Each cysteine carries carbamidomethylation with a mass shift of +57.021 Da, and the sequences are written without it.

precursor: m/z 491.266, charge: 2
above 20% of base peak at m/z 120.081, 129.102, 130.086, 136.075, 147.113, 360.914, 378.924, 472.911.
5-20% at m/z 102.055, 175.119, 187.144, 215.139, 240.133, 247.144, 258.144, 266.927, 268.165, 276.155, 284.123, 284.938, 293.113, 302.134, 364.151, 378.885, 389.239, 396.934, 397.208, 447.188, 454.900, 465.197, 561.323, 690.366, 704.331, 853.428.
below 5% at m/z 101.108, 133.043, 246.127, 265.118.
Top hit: KYEATLEK
How sure: 99%
Calculated mass: 980.5179 Da | Matched intensity: 55% | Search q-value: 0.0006 | From protein: Albumin (Alb, P02770) | Position in protein: 376-383 | Observed mass: 980.517 Da | Order not shown by the fragments: A4-T5
What each peak is: {"101.11": "a1", "102.06": "E immonium", "129.10": "y1-H2O", "130.09": "y1-NH3", "136.08": "Y immonium", "147.11": "y1", "258.14": "y2-H2O", "276.16": "y2", "284.12": "internal-EAT-H2O", "302.13": "internal-EAT", "364.15": "internal-YEA", "389.24": "y3", "465.20": "internal-YEAT", "561.32": "y5", "690.37": "y6", "853.43": "y7"}

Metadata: In terms of species, the sample is from Rattus norvegicus. Sample conditions: method: nanoLC-MS/MS, data-dependent acquisition, label-free. The sample was digested using trypsin.